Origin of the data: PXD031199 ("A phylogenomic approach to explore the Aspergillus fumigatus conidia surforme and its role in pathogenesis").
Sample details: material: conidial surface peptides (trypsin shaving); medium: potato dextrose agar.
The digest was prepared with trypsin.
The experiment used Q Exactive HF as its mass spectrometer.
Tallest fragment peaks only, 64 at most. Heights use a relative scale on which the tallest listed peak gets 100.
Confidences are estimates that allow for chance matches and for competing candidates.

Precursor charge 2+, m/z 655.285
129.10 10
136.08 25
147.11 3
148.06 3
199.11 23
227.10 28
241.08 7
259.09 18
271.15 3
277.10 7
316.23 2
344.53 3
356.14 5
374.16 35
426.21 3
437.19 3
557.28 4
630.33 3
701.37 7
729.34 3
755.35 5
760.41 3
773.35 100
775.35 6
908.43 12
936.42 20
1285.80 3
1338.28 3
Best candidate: GGRATGGTDYPEE
ID confidence: 99%
Chemical formula: C53H80N16O23; Intensity explained: 84%; Bonds covered: 6 of 12; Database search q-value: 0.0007
Ion assignments:
148.06 → y1
277.10 → y2
374.16 → y3
271.15 → b3
557.28 → b7
773.35 → b9
936.42 → b10
259.09 → y2-18
356.14 → y3-18
426.21 → b5-17
755.35 → b9-18
908.43 → a10
199.11 → internal PE-28
227.10 → internal PE
136.08 → imm. Y